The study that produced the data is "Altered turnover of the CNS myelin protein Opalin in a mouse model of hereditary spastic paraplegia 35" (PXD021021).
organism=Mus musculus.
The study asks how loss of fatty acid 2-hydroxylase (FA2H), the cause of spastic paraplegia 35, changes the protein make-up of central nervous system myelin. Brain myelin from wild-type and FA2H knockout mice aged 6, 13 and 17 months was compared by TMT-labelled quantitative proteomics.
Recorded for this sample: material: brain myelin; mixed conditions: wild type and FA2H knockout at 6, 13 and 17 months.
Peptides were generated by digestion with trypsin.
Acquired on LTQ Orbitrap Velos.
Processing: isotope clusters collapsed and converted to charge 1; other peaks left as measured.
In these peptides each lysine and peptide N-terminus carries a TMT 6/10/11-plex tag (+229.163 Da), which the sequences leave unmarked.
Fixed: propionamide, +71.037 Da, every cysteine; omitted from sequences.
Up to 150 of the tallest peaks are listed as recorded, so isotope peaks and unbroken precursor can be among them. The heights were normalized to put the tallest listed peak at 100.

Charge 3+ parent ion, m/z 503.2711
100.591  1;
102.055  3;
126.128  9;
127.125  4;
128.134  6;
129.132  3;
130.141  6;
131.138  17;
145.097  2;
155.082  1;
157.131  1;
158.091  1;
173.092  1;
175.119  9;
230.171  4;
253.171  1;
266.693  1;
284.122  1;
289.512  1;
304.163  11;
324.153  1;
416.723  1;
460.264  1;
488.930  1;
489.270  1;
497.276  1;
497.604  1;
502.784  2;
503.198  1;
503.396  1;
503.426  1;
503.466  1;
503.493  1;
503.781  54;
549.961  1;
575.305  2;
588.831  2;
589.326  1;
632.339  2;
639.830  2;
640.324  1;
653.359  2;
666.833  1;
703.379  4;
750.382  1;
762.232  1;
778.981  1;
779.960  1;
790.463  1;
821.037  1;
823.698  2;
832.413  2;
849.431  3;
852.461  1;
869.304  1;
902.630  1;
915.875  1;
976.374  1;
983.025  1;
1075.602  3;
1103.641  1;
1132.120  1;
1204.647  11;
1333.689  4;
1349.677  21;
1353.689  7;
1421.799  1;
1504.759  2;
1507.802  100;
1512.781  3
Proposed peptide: ETEEKEER
Reliability: firm, 99%
Other possibilities: n/a
PTMs: only the fixed ones | Molecular formula: C57[13C]8H108N14[15N]2O24 | Precursor error: -1.1 ppm | Bonds covered: 6 of 7 | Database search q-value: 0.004 | Neutral mass: 1506.791 Da
Interpreted peaks:
1507.802,precursor
131.138,reporter
304.163,y2
1204.647,b6
126.128,reporter
175.119,y1
130.141,reporter
128.134,reporter
1333.689,b7
127.125,reporter
230.171,tag ion
129.132,reporter
1075.602,b5
102.055,imm. E
575.305,y7(2+)
790.463,y4
460.264,b2
158.091,y1-NH3